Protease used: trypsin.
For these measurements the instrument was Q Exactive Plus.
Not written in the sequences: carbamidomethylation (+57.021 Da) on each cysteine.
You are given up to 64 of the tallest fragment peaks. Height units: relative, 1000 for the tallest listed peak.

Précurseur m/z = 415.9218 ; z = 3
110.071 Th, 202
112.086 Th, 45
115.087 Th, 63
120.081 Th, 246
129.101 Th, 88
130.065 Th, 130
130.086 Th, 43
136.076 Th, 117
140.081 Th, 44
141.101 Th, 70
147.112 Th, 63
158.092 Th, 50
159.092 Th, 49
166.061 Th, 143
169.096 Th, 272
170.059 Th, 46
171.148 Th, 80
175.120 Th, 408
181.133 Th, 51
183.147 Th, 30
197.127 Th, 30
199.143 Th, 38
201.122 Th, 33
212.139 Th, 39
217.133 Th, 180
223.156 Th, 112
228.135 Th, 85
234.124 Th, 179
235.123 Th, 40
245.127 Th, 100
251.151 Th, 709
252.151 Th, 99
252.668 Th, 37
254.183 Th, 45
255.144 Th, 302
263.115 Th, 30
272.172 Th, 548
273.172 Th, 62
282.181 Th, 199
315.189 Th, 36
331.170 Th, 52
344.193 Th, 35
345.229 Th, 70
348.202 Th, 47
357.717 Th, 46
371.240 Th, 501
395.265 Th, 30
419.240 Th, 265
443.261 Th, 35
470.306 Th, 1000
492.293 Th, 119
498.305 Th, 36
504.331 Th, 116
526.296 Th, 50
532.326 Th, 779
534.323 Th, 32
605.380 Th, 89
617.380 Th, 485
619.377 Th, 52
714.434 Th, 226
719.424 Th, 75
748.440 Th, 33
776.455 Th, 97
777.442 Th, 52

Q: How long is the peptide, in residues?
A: It has 11 residues.

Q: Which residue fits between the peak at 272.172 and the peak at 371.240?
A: A residue mass of 99.068, that of valine (V), matches the observed gap of 99.068.

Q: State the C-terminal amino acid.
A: It is arginine (R).

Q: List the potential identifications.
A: LHPALPFVVPR [99%]

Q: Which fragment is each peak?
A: y_1 175.120; y_2 272.172; y_3 371.240; y_4 470.306; y_5 617.380; y_6 714.434; y_6++ 357.717; y_9++ 498.305; b_2 251.151; b_3 348.202; b_4 419.240; b_5 532.326; b_6++ 315.189; b_7 776.455; y_1-NH3 158.092; y_2-NH3 255.144; b_4-H2O++ 201.122; a_2 223.156; a_5 504.331; int PA-CO 141.101; int PA 169.096; int VV-CO 171.148; int VP 197.127; int VV 199.143; int PF-CO 217.133; int PF 245.127; int PAL 282.181; Imm-H 110.071; Imm-R-NH3 112.086; Imm-F 120.081

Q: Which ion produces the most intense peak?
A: For m/z 470.306, the assignment is y_4: the last 4 residues (VVPR), charge 1+.

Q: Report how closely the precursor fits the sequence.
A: The error is +3.4 ppm, given a calculated m/z of 415.9204.

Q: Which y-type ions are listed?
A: y1, y2, y3, y4, y5, y6 and y9.